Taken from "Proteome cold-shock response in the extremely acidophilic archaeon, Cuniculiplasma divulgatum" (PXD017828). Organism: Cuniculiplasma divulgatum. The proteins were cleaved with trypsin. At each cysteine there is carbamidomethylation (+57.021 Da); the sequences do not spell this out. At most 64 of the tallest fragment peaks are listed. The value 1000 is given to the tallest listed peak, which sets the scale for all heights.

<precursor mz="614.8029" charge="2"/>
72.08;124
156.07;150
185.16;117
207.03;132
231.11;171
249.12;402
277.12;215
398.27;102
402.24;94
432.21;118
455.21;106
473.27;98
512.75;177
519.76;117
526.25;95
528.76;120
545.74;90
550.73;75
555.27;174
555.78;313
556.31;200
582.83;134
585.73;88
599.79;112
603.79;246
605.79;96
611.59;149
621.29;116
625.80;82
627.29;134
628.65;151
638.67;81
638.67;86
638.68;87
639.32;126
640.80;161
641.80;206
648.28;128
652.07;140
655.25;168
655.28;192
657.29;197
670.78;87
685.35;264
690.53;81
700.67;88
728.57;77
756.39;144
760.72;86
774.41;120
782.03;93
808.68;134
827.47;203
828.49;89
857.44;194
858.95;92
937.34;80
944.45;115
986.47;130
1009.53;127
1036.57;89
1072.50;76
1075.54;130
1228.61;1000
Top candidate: ELETAESTLVH
Confidence in the match: very likely, 90%
Modified residues: none
Theoretical neutral mass: 1227.5983 Da
Share of listed intensity explained: 25%
Backbone bonds with an ion: 6 of 10
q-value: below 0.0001
Protein: Fe2+/Zn2+ uptake regulation protein, fur/PerR (CPM_0493, A0A1N5TBP0)
Taxon: Cuniculiplasma divulgatum
Ion assignments:
p 1228.61
y(6) 685.35
y(5) 556.31
y(8) 857.44
y(1) 156.07
y(7) 756.39
y(9) 986.47
b(4)-H2O 455.21
p-H2O 2+ 605.79
b(5)-H2O 526.25